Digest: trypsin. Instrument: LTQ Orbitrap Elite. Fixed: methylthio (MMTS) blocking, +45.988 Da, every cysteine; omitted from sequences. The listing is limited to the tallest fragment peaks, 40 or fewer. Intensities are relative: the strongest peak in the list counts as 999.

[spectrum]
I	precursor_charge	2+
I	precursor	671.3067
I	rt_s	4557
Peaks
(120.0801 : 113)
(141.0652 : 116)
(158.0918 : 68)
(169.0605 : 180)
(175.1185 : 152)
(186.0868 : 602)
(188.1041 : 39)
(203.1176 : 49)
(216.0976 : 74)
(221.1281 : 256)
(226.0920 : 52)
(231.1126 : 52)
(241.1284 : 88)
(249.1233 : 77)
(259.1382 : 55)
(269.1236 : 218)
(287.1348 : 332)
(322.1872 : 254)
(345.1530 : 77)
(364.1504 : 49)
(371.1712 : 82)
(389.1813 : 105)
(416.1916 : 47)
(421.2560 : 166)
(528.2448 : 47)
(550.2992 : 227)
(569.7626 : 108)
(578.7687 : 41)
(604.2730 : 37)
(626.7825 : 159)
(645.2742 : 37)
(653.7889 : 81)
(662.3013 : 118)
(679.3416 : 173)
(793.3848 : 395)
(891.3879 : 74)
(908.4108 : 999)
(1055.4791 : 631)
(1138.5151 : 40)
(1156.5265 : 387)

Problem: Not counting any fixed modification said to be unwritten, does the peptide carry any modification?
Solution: Nope.

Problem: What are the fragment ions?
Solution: [(908.4108, "y(7)"), (1055.4791, "y(8)"), (186.0868, "b(2)"), (793.3848, "y(6)"), (1156.5265, "y(9)"), (287.1348, "b(3)"), (221.1281, "internal TF-CO"), (322.1872, "y(2)"), (550.2992, "y(4)"), (269.1236, "b(3)-H2O"), (169.0605, "b(2)-NH3"), (679.3416, "y(5)"), (421.2560, "y(3)"), (626.7825, "y(10)-H2O++"), (175.1185, "y(1)"), (662.3013, "parent-H2O++"), (120.0801, "Imm-F"), (569.7626, "y(9)-H2O++"), (249.1233, "internal TF"), (216.0976, "internal NT"), (891.3879, "y(7)-NH3"), (158.0918, "a(2)"), (259.1382, "a(3)"), (231.1126, "internal TF-H2O"), (364.1504, "internal TFD"), (416.1916, "b(4)-H2O"), (528.2448, "y(8)++"), (578.7687, "y(9)++"), (1138.5151, "y(9)-H2O"), (188.1041, "internal NT-CO")]

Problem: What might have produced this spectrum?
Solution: ANTFDNEEVFR (prob. 99%)

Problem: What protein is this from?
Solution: GLOBIN domain-containing protein (HPBE_LOCUS208, A0A183F277), residues 75 to 85.

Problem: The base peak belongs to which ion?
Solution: The annotation at m/z 908.4108 is y(7), which stands for the last 7 residues (DNEEVFR), charge 1+.

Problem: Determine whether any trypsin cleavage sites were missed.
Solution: No missed sites.

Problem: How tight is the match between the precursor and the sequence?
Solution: Against the calculated m/z of 671.3071, the error is -0.6 ppm.